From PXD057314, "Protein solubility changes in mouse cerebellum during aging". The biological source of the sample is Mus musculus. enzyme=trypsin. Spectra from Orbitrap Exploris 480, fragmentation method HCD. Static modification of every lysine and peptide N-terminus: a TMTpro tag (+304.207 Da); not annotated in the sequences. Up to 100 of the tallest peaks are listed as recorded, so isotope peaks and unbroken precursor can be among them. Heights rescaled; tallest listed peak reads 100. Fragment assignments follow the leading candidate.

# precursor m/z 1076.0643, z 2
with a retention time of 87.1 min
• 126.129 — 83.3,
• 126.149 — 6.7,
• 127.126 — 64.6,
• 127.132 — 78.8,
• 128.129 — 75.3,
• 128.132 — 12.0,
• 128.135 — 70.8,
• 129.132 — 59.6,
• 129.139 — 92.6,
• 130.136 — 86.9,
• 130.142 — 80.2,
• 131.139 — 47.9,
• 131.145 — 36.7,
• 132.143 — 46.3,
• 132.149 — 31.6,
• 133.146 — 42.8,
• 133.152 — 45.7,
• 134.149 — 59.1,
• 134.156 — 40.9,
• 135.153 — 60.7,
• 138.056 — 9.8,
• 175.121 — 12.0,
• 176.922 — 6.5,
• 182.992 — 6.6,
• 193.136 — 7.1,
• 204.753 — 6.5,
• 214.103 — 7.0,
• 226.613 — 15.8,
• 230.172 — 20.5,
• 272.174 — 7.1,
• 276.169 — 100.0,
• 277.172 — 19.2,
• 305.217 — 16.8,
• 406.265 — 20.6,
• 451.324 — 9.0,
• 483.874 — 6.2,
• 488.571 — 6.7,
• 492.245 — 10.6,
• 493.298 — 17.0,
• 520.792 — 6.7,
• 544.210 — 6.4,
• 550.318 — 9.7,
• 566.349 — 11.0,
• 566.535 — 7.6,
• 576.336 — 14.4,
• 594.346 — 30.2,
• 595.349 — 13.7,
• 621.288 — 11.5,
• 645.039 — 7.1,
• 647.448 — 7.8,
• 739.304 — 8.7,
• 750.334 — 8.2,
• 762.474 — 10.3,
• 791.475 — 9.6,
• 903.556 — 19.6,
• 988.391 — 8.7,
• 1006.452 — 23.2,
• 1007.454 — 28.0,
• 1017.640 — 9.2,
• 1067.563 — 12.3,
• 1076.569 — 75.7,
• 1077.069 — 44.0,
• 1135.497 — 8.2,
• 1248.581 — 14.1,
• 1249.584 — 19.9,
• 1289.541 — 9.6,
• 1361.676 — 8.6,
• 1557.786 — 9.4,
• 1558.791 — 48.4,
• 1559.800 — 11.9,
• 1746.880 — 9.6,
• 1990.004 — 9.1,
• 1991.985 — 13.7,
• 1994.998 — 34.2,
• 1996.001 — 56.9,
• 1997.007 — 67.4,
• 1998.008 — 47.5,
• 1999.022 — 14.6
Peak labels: 175.121 is y(1) +R | 276.169 is y(2) +T | 492.245 is y(4) +TD | 621.288 is y(5) +E | 750.334 is y(6) +E | 1006.452 is y(9) +GAQ | 1135.497 is y(10) +E | 1248.581 is y(11) +L | 1361.676 is y(12) +I | 1557.786 is y(14) +PV | 406.265 is b(1) +T | 493.298 is b(2) +S | 594.346 is b(3) +T | 903.556 is b(6) +PVI | 576.336 is b(3)-18 | 566.349 is a(3) | 1067.563 is precursor-17(2+) | 305.217 is cleaved tag | 126.129 is reporter ion | 127.126 is reporter ion | 127.132 is reporter ion | 128.129 is reporter ion | 128.132 is reporter ion | 128.135 is reporter ion | 129.132 is reporter ion | 129.139 is reporter ion | 130.136 is reporter ion | 130.142 is reporter ion | 131.139 is reporter ion | 131.145 is reporter ion | 132.143 is reporter ion | 132.149 is reporter ion | 133.146 is reporter ion | 133.152 is reporter ion | 134.149 is reporter ion | 134.156 is reporter ion | 135.153 is reporter ion | 277.172 is y(2) iso1 | 595.349 is b(3) iso1 | 1007.454 is y(9) iso1 | 1249.584 is y(11) iso1
Best candidate: TSTPVILEGAQEETDTR [99%]
PTMs: only the fixed ones
Chemical formula: C84[13C]7H152N22[15N]2O35
Monoisotopic mass: 2150.1027 Da
Precursor error: +5.3 ppm
Intensity explained: 70%
Cleavages seen: 12 of 16
Protein: Biorientation of chromosomes in cell division protein 1-like 1 (Bod1l, E9Q6J5)
Position in protein: 655-671